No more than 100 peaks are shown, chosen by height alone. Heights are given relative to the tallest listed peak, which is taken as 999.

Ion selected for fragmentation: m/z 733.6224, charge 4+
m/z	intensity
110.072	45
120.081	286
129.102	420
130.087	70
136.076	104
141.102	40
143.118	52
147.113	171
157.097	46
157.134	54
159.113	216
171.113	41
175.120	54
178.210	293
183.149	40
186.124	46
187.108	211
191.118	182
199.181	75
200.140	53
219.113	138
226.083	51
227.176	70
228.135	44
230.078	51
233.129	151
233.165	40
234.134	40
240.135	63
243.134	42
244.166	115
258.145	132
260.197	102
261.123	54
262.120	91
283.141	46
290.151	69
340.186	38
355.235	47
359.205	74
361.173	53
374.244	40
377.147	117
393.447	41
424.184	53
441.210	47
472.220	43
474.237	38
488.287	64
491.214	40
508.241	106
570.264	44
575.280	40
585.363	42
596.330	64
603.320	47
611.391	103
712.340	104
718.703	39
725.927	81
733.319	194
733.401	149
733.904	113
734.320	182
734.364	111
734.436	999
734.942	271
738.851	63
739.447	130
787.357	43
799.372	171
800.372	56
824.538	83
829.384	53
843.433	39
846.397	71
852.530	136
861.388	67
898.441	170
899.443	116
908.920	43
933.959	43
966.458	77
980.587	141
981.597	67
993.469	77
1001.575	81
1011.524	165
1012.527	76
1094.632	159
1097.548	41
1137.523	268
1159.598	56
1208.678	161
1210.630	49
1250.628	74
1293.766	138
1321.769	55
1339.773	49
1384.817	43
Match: no reliable match

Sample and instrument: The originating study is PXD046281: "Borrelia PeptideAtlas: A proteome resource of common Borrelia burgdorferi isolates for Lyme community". The sample analysed here came from Borreliella burgdorferi. Sample details: run type: fraction series; strain: B31-5A4; extract: total proteome, high pH reversed-phase fractionation; fraction: fraction 13.